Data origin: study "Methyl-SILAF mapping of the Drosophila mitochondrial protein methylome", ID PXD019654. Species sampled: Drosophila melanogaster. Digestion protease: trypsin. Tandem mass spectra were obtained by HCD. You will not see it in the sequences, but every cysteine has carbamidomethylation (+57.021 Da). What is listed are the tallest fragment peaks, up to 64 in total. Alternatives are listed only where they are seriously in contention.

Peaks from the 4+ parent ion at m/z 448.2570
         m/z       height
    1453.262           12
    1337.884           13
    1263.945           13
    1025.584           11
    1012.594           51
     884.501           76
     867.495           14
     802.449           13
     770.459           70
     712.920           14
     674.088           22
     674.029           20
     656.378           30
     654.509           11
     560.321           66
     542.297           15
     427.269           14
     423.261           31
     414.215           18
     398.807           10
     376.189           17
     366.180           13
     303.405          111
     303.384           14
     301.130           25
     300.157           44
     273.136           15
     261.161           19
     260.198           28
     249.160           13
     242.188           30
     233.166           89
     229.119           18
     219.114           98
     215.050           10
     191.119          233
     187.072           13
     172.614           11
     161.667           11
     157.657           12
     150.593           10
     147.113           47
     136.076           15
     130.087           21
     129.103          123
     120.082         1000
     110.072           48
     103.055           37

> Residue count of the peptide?
15 residues.

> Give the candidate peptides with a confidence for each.
FAFLDALKNPLHYLK
Confidence: 99%
Could also be: none close

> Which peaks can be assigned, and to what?
110.072	immonium H
120.082	immonium F
129.103	y1-18
130.087	y1-17
136.076	immonium Y
147.113	y1
187.072	int(DA)
191.119	a2
219.114	b2
229.119	int(LD)
233.166	int(FL-28)
242.188	y2-18
260.198	y2
261.161	int(FL)
273.136	int(HY-28)
300.157	int(LDA)
301.130	int(HY)
366.180	b3
376.189	int(FLD)
414.215	int(LHY)
423.261	y3
427.269	int(ALKN)
560.321	y4
656.378	y11^2+
712.920	y12^2+
770.459	y6
884.501	y7
1012.594	y8

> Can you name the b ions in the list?
b2 and b3.

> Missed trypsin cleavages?
Missed cleavage count: 1; located after K8.

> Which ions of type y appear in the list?
y1, y2, y3, y4, y6, y7, y8, y11 and y12.